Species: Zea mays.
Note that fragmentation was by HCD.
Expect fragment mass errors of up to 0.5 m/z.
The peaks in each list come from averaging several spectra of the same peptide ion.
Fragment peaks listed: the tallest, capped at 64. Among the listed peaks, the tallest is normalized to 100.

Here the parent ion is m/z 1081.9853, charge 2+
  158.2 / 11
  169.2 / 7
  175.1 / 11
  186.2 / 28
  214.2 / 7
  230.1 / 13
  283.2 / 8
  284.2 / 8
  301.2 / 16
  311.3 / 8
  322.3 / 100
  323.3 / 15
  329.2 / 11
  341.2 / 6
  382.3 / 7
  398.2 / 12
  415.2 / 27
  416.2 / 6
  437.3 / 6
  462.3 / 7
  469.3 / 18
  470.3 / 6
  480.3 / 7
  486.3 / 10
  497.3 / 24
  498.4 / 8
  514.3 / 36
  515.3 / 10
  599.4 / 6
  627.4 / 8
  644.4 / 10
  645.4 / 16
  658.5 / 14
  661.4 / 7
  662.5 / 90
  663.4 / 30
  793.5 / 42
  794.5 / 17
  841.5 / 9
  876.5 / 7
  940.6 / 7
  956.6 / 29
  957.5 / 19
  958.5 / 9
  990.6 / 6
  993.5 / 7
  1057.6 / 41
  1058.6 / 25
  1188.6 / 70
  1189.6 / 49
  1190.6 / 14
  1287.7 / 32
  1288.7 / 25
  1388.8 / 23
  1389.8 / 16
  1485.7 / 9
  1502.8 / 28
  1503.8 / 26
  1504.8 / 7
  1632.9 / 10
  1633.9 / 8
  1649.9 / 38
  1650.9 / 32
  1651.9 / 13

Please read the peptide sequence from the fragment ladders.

The precursor's neutral mass is 2161.956 Da, given m/z 1081.9853 and charge 2+.

y fragments, read from the C-terminus, starting with one water and one proton (19.018):
y1 175.1: +156.1 = R
y2 322.3: +147.2 = F
y3 437.3: +115.0 = D
y5 662.5: +225.2 = a gap consistent with K/Q + P
y6 793.5: +131.0 = M
y7 956.6: +163.1 = Y
y8 1057.6: +101.0 = T
y9 1188.6: +131.0 = M
y10 1287.7: +99.1 = V
y11 1388.8: +101.1 = T
y12 1502.8: +114.0 = N
y13 1649.9: +147.1 = F
Final y -> MH+: 513.1 = a gap that this step does not resolve

Reading the b ions from the N-terminus, with a proton (1.007) as the start:
b2 186.2: +185.2 = a gap consistent with A + N, or G + K/Q
b3 301.2: +115.0 = D
b4 415.2: +114.0 = N
b5 514.3: +99.1 = V
b6 661.4: +147.1 = F
b8 876.5: +215.1 = a gap consistent with K/Q + S, or N + T

Result: <185.2>DNVFNTVMTYM<225.2>DFR, incomplete where a mass is shown.

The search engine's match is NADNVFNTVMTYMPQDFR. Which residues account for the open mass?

NA accounts for the 185.2 gap (calc. 185.080).
PQ accounts for the 225.2 gap (calc. 225.111).
Its calculated mass is 2161.956 Da, and the precursor gives 2161.956.

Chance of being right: 0.99
Annotation: 158.2 is a2 or y1-NH3 | 169.2 is b2-NH3 | 175.1 is y1 | 186.2 is b2 | 283.2 is b3-H2O | 301.2 is b3 | 322.3 is y2 | 398.2 is b4-NH3 | 415.2 is b4 | 416.2 is b4 iso1 | 437.3 is y3 | 486.3 is a5 | 497.3 is b5-NH3 | 498.4 is b5-NH3 iso1 | 514.3 is b5 | 515.3 is b5 iso1 | 644.4 is b6-NH3 or y5-H2O | 645.4 is y5-NH3 | 661.4 is b6 | 662.5 is y5 | 663.4 is y5 iso1 | 793.5 is y6 | 794.5 is y6 iso1 | 876.5 is b8 | 956.6 is y7 | 1057.6 is y8 | 1058.6 is y8 iso1 | 1188.6 is y9 | 1189.6 is y9 iso1 | 1287.7 is y10 | 1288.7 is y10 iso1 | 1388.8 is y11 | 1389.8 is y11 iso1 | 1485.7 is y12-NH3 | 1502.8 is y12 | 1503.8 is y12 iso1 | 1632.9 is y13-NH3 | 1633.9 is y13-NH3 iso1 | 1649.9 is y13 | 1650.9 is y13 iso1